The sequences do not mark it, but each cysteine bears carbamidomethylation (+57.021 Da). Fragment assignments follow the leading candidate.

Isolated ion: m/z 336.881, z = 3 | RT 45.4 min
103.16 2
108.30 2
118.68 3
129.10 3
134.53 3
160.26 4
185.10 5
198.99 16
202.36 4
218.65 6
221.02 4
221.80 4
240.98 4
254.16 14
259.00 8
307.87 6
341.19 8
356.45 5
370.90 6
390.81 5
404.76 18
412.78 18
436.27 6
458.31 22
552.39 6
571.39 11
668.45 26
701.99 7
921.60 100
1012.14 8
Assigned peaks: internal-PR (254.16); y(8)^3+ (307.87); b(3) (341.19); y(7)^2+ (412.78); y(4) (458.31); y(5) (571.39); y(6) (668.45); y(8) (921.60)
Suggested sequence: SPRPLGRLL
ID confidence: very high, 99%
Other possibilities: none close
Modifications: none
Elemental formula: C45H81N15O11
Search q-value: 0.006
Source protein: Suppressor APC domain-containing protein 2 (SAPCD2, Q86UD0)
Protein positions: 284-292
Order not fixed by the main ion series: G6-L9

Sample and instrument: Sample source (organism): Homo sapiens. The experiment did not involve protease digestion of the sample. Which instrument? Orbitrap Fusion Lumos.